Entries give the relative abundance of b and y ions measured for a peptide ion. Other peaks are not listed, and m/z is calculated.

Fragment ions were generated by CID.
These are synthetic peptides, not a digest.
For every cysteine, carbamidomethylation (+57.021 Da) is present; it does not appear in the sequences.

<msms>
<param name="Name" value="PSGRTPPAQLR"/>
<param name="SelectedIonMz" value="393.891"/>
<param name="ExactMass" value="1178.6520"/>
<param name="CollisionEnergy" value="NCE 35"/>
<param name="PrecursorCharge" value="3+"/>
<mz>681.404 584.352 541.807 499.262 498.291 487.299 446.735 416.262 382.706 347.188 341.206 298.661 292.679 288.203 250.135 199.611 185.092 175.119</mz>
<rel>4.00 13.00 100.00 7.00 46.00 8.00 3.00 5.00 5.00 3.00 7.00 7.00 2.00 2.00 6.00 2.00 3.00 1.00</rel>
<assignment>"y6" "y5" "y10^2" "b5" "y9^2" "y4" "b9^2" "y3" "b8^2" "b7^2" "y6^2" "b6^2" "y5^2" "y2" "b5^2" "b4^2" "b2" "y1"</assignment>
</msms>

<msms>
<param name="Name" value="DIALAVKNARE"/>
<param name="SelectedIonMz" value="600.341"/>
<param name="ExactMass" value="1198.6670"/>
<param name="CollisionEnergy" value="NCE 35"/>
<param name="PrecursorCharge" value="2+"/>
<mz>971.563 900.526 825.483 787.442 716.405 617.337 583.345 542.827 526.814 489.242 486.285 484.277 450.767 413.239 394.225 375.199 358.706 309.172 304.162 300.155 229.118</mz>
<rel>18.01 23.00 3.00 100.00 71.00 64.01 12.00 43.99 25.00 48.00 68.02 26.00 35.01 16.00 12.00 6.00 4.00 1.00 2.00 43.99 22.00</rel>
<assignment>"y9" "y8" "b8" "y7" "y6" "y5" "b6" "y10^2" "b10^2" "y4" "y9^2" "b5" "y8^2" "b4" "y7^2" "y3" "y6^2" "y5^2" "y2" "b3" "b2"</assignment>
</msms>

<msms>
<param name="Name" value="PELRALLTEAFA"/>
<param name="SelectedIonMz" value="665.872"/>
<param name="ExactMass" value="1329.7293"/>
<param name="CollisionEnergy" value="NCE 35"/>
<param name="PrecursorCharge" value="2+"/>
<mz>1104.641 1094.620 1023.583 894.541 793.493 680.409 651.335 621.348 617.346 567.325 547.814 538.251 512.295 496.288 447.774 437.203 397.250 340.187 308.160 237.123 227.103</mz>
<rel>3.00 38.99 11.00 11.00 24.00 10.00 5.00 50.98 2.00 4.00 100.00 6.00 22.00 4.00 4.00 2.00 2.00 2.00 2.00 7.00 2.00</rel>
<assignment>"y10" "b10" "b9" "b8" "b7" "b6" "y6" "b11^2" "y11^2" "b5" "b10^2" "y5" "b9^2" "b4" "b8^2" "y4" "b7^2" "b3" "y3" "y2" "b2"</assignment>
</msms>

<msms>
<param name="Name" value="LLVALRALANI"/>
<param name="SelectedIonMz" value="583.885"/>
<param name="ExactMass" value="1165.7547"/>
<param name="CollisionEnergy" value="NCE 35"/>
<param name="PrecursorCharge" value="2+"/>
<mz>1035.667 940.594 921.624 850.587 841.525 770.488 737.503 666.466 657.404 527.343 518.337 510.365 501.303 470.801 461.316 430.266 425.797 397.281 369.255 326.244 317.182 246.145 227.175</mz>
<rel>6.00 12.00 34.01 100.00 8.00 11.00 7.00 7.00 6.00 10.00 70.02 20.00 6.00 14.00 9.00 4.00 4.00 4.00 9.00 3.00 30.00 9.00 4.00</rel>
<assignment>"b10" "y9" "b9" "b8" "y8" "y7" "b7" "b6" "y6" "y10^2" "b10^2" "b5" "y5" "y9^2" "b9^2" "y4" "b8^2" "b4" "b7^2" "b3" "y3" "y2" "b2"</assignment>
</msms>

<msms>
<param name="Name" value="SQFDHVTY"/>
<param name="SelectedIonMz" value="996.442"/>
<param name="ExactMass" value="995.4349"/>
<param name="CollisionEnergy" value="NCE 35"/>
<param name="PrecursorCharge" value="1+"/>
<mz>815.368 781.352 714.321 634.283 615.252 519.256 382.197</mz>
<rel>37.99 5.00 100.00 3.00 28.00 4.00 1.00</rel>
<assignment>"b7" "y6" "b6" "y5" "b5" "y4" "y3"</assignment>
</msms>

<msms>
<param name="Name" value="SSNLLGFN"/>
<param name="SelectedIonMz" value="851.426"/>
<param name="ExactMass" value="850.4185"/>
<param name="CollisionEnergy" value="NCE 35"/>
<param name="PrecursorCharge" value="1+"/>
<mz>764.394 719.372 677.362 572.304 515.282 450.235 402.198 337.151 280.129</mz>
<rel>5.75 100.00 3.45 18.40 33.33 17.24 6.90 3.45 2.30</rel>
<assignment>"y7" "b7" "y6" "b6" "b5" "y4" "b4" "y3" "y2"</assignment>
</msms>

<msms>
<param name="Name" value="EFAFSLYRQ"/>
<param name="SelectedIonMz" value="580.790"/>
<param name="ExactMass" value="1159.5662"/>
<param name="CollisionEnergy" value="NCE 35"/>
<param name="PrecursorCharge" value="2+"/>
<mz>1031.531 1014.504 884.462 858.403 813.425 695.340 666.357 516.269 507.756 495.224 466.241 442.735 407.216 348.155 303.178 277.118</mz>
<rel>3.00 30.00 26.00 7.00 33.01 8.00 100.00 5.00 6.00 13.00 83.01 8.00 7.00 11.00 39.99 10.00</rel>
<assignment>"y8" "b8" "y7" "b7" "y6" "b6" "y5" "y8^2" "b8^2" "b4" "y3" "y7^2" "y6^2" "b3" "y2" "b2"</assignment>
</msms>

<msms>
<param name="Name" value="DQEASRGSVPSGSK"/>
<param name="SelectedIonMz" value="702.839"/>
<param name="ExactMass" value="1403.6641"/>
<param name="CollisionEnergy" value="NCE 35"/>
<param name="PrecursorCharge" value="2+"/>
<mz>1258.566 1171.534 1161.586 1114.512 1032.543 1027.480 961.506 930.428 874.474 831.359 718.373 687.306 661.352 645.326 581.297 574.320 557.760 516.775 475.251 378.198 373.135 359.690 291.166 244.093 234.145</mz>
<rel>8.00 6.00 4.00 5.00 5.00 2.00 5.00 100.00 2.00 7.00 5.00 7.00 2.00 93.02 7.00 5.00 1.00 10.00 72.02 4.00 2.00 2.00 6.00 2.00 2.00</rel>
<assignment>"b13" "b12" "y12" "b11" "y11" "b10" "y10" "b9" "y9" "b8" "y8" "b6" "y7" "y13^2" "y12^2" "y6" "b11^2" "y11^2" "y5" "y4" "b3" "y8^2" "y3" "b2" "y2"</assignment>
</msms>

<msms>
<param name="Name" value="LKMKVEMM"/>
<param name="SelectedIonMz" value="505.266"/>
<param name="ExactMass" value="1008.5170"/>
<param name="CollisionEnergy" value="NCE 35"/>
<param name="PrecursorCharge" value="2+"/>
<mz>896.440 860.473 768.345 729.433 637.305 600.390 448.724 430.740 410.141 373.227 281.099 242.186 150.058</mz>
<rel>3.00 25.00 100.00 17.00 11.00 6.00 37.99 32.01 3.00 7.00 11.00 18.01 5.00</rel>
<assignment>"y7" "b7" "y6" "b6" "y5" "b5" "y7^2" "b7^2" "y3" "b3" "y2" "b2" "y1"</assignment>
</msms>